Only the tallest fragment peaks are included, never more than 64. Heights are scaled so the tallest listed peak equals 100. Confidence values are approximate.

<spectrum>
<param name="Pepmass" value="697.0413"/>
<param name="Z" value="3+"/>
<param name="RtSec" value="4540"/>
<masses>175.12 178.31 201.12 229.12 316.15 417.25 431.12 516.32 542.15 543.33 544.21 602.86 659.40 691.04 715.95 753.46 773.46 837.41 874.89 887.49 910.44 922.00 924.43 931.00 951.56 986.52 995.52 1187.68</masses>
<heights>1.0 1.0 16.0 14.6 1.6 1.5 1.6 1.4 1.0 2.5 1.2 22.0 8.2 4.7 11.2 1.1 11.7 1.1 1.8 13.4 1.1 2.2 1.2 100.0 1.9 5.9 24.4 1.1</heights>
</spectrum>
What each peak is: 175.12 (y1), 543.33 (y5), 753.46 (y7), 951.56 (y9), 602.86 (y11++), 659.40 (y12++), 715.95 (y13++), 773.46 (y14++), 887.49 (y15++), 931.00 (y16++), 995.52 (y17++), 229.12 (b2), 316.15 (b3), 544.21 (b4), 1187.68 (y11-NH3), 922.00 (y16-H2O++), 986.52 (y17-H2O++), 201.12 (a2), 691.04 (precursor-H2O+++), 431.12 (internal SC[+125.0477]D)
Possible identities:
* VESC[+125.0477]DLIPRPTPLPTGLR (confidence 99%)
Modified residues: N-ethylmaleimide on C4
Monoisotopic mass: 2088.1038 Da
Error: -0.8 ppm
Intensity explained: 96%
Backbone bonds with an ion: 11 of 17
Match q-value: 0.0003
From protein: Cyclopropane-fatty-acyl-phospholipid synthase (FGENESH: predicted gene_4.199, A0A0K3CDA0)
Organism: Rhodotorula toruloides
Order taken from the database: P8-R9, P10-T11, P12-L13, P14-L17

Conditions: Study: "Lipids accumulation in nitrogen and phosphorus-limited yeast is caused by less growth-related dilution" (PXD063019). Species in the dataset: Yarrowia lipolytica and Rhodotorula toruloides. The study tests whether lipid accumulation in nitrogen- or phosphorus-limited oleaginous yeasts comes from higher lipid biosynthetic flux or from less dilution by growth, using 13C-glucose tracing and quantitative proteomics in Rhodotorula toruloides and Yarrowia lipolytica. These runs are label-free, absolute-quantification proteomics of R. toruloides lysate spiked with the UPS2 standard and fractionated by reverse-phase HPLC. Sample conditions: strain: IFO0880; material: cells; method: label-free data-dependent acquisition, Orbitrap Fusion Lumos. The proteins had been digested by trypsin. Precursor fragmentation: HCD.